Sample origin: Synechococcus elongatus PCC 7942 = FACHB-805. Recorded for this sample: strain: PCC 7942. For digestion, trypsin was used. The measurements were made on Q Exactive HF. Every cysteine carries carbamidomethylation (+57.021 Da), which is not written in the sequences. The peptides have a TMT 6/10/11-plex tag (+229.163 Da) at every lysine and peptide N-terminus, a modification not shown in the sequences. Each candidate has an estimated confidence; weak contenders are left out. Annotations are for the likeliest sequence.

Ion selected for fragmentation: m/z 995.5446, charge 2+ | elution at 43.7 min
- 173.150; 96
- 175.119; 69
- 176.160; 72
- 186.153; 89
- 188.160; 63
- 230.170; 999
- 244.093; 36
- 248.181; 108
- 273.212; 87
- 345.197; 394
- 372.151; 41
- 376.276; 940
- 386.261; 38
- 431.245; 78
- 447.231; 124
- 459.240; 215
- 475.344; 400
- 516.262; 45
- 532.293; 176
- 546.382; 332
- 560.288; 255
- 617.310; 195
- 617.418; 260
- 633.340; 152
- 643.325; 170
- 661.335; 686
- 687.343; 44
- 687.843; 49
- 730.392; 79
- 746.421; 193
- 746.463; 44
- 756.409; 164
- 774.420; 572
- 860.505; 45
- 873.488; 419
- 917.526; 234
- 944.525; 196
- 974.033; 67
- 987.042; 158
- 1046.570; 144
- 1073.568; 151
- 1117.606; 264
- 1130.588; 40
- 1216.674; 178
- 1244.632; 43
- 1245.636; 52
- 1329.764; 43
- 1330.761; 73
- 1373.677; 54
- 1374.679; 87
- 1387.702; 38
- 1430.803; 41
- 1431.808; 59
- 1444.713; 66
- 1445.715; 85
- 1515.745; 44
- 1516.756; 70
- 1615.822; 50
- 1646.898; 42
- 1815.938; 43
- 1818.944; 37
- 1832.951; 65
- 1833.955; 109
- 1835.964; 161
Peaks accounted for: 230.170 intact tag, 244.093 internal-NE, 345.197 b1, 372.151 internal-AEGN, 376.276 y1, 431.245 a2, 459.240 b2, 475.344 y2, 532.293 a3, 546.382 y3, 560.288 b3, 617.418 y4, 633.340 a4, 643.325 b4-H2O, 661.335 b4, 746.421 a5, 746.463 y5, 756.409 b5-H2O, 774.420 b5, 860.505 y6, 873.488 b6, 917.526 y7, 944.525 b7, 987.042 precursor-NH3++, 1046.570 y8, 1073.568 b8, 1117.606 y9, 1130.588 b9, 1216.674 y10, 1244.632 b10, 1245.636 b10 13C, 1329.764 y11, 1373.677 b11, 1374.679 b11 13C, 1430.803 y12, 1431.808 y12 13C, 1444.713 b12, 1445.715 b12 13C, 1515.745 b13, 1516.756 b13 13C
Candidate peptides:
1. DNTTIVAEGNEAAVK	secure, 99%
Formula: C79[13C]8H146N20[15N]2O30
Calculated mass: 1989.0784 Da
Intensity explained: 82%
Bond coverage: 14 of 14
Precursor neutral mass: 1989.075 Da
Order not shown by the fragments: none